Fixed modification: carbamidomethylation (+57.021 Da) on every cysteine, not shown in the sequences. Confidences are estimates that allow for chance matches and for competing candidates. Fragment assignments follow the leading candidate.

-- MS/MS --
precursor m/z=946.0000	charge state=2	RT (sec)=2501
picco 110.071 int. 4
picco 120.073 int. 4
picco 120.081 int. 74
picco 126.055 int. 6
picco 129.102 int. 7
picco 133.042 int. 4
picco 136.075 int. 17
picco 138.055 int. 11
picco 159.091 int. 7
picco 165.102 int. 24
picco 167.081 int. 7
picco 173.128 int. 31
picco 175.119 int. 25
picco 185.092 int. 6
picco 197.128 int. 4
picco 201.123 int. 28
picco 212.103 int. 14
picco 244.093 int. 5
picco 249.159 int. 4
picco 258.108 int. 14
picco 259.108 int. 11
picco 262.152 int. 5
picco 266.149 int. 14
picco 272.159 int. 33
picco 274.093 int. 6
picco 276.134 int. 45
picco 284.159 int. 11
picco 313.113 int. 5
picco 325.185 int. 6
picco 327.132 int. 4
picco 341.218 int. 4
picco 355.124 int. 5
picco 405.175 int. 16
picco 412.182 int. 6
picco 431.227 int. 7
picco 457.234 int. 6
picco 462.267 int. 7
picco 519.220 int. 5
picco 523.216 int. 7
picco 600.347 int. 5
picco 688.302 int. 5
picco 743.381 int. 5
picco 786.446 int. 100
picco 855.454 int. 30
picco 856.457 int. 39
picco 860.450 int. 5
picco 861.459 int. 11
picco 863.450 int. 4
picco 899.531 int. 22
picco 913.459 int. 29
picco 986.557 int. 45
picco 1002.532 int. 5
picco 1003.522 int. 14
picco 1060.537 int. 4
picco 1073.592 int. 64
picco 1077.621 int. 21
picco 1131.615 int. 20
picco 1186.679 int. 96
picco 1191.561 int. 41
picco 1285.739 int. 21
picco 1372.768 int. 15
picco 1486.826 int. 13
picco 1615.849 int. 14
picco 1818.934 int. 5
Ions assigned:
ion	m/z
y1+	175.119
y2+	262.152
y4+	462.267
y7+	786.446
y8+	899.531
y9+	986.557
y10+	1073.592
y11+	1186.679
y12+	1285.739
y13+	1372.768
y14+	1486.826
y15+	1615.849
b2+	276.134
b3+	405.175
b4+	519.220
y16-H2O++	863.450
b2-NH3+	259.108
b6-NH3+	688.302
internal LS-CO	173.128
internal LS	201.123
internal EN	244.093
internal QE	258.108
internal PLN	325.185
imm. F	120.081
Top hit: FQENSVLSSLPLNSLSR (secure)
PTMs: none | Molecular formula: C82H135N23O28 | Calculated mass: 1889.9847 Da | Precursor error: +0.4 ppm | Explained intensity: 59% | Protein: Renin receptor (ATP6AP2, O75787) | Location: 159-175 | Protein's organism: Homo sapiens | Observed mass: 1889.985 Da

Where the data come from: Source species: Homo sapiens. The sample: material: urine; clinical group: healthy; extract: protein fraction (ultrafiltration retentate, digested); fraction: fraction 3-5; method: LC-MS/MS, Q Exactive. The fragmentation method was HCD.